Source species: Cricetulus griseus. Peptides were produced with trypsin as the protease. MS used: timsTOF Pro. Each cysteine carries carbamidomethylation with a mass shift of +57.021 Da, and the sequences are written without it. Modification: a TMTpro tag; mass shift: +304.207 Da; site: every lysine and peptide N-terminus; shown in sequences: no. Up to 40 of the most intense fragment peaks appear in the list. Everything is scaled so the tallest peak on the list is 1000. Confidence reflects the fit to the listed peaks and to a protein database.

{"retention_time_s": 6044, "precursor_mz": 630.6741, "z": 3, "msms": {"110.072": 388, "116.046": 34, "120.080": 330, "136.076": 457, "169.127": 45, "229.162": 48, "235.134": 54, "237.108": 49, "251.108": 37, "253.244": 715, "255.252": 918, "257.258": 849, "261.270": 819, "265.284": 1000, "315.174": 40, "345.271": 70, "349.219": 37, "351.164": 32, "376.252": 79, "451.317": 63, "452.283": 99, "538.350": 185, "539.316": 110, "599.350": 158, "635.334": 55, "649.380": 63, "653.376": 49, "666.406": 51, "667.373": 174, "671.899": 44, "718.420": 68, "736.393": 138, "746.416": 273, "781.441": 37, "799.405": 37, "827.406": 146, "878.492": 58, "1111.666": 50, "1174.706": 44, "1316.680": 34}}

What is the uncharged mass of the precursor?
Evaluating 3 × (m/z − 1.00728) gives 1889.000 Da.

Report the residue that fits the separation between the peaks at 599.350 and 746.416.
The spacing comes out at 147.066. That corresponds to phenylalanine (F), residue mass 147.068.

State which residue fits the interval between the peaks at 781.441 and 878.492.
The interval measures 97.051 and matches proline (P), residue mass 97.053.

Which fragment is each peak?
y_1 +K: 451.317
y_2 +S: 538.350
y_3 +D: 653.376
y_4 +Q: 781.441
y_5 +P: 878.492
b_1 +F: 452.283
b_2 +F: 599.350
b_3 +F: 746.416
a_3: 718.420
immonium H: 110.072
immonium F: 120.080

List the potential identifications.
FFFHEPQDSK - 99%

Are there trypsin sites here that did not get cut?
No missed sites.

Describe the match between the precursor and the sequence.
Using the theoretical m/z of 630.6729, one obtains an error of +1.9 ppm.